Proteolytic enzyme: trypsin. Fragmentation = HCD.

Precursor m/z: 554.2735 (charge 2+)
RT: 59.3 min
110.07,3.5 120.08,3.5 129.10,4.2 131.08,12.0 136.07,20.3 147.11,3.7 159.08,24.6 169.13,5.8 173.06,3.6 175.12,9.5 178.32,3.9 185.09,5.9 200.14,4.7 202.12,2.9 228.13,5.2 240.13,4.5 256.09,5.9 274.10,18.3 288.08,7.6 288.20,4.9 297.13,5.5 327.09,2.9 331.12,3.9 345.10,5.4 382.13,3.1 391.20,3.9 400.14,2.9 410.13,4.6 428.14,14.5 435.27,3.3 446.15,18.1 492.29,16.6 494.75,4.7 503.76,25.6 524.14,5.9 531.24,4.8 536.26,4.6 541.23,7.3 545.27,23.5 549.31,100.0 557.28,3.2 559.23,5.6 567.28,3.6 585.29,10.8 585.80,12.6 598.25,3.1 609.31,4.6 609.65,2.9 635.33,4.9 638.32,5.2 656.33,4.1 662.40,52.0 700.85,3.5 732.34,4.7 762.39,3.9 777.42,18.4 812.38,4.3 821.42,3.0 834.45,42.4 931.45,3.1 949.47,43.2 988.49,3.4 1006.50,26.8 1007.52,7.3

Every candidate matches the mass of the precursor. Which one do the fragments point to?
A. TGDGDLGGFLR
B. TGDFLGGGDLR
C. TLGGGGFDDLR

A; TGDGDLGGFLR. A count of matched b and y ions gives 15 for A, 7 for B and 3 for C.

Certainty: secure, 99%
Fragment matches: 120.08 (Imm-F), 131.08 (a2), 159.08 (b2), 173.06 (int. GD), 175.12 (y1), 228.13 (int. LGG), 256.09 (b3-H2O), 274.10 (b3), 288.08 (int. DGD), 288.20 (y2), 331.12 (b4), 345.10 (int. GDGD), 428.14 (b5-H2O), 435.27 (y3), 446.15 (b5), 492.29 (y4), 531.24 (a6), 541.23 (b6-H2O), 545.27 (precursor-H2O²⁺), 549.31 (y5), 559.23 (b6), 598.25 (b7-H2O), 662.40 (y6), 777.42 (y7), 834.45 (y8), 949.47 (y9), 988.49 (y10-H2O), 1006.50 (y10)